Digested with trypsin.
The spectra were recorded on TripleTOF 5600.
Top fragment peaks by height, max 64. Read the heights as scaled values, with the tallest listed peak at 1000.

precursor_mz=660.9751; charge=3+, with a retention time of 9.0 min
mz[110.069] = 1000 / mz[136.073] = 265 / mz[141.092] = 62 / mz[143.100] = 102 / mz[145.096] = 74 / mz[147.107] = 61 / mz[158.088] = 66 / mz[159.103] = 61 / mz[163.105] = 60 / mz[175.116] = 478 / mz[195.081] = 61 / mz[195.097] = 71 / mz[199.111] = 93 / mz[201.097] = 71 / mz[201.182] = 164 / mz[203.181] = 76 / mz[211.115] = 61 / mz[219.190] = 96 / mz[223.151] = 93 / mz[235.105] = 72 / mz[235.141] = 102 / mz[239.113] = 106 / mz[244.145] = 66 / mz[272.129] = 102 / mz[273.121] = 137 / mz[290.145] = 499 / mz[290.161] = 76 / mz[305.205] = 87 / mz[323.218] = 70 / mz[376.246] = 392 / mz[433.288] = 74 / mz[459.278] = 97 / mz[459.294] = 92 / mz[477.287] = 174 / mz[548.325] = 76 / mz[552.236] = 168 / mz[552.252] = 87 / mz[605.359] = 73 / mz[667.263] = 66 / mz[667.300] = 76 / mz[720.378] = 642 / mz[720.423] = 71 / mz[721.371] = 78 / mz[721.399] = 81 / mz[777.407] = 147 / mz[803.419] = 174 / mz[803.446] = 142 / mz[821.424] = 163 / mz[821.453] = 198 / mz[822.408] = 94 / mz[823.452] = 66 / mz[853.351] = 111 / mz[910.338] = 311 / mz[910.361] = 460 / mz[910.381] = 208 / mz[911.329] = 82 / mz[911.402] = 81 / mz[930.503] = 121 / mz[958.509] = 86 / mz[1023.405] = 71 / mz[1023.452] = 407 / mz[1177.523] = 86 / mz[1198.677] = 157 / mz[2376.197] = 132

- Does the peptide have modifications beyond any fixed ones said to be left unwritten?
  Yes; an iTRAQ 8-plex tag on the N-terminus, deamidation on N5 and deamidation on N15.

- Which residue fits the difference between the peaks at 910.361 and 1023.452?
  The peaks are 113.091 apart, matching leucine or isoleucine (L/I) with residue mass 113.084.

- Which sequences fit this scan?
  (+304.21)-ATAGN(+0.98)THLGGEDFDN(+0.98)R
Chance of being right: 0.99

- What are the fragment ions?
  110.069 is imm. H, 720.378 is b5+, 290.145 is y2+, 175.116 is y1+, 910.361 is y8+, 1023.452 is y9+, 376.246 is b1+, 477.287 is b2+, 803.419 is b6-H2O+, 552.236 is y4+, 821.424 is b6+, 273.121 is y2-NH3+, 239.113 is int. TH, 459.294 is b2-H2O+, 548.325 is b3+, 605.359 is b4+, 667.263 is y5+, 211.115 is int. TH-CO

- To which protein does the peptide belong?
  Heat shock cognate 70 kDa protein (Ahy_B09g095166, A0A444XD91), residues 220 to 235 (other genes whose proteins hold it: 12).

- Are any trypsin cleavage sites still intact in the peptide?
  No, none.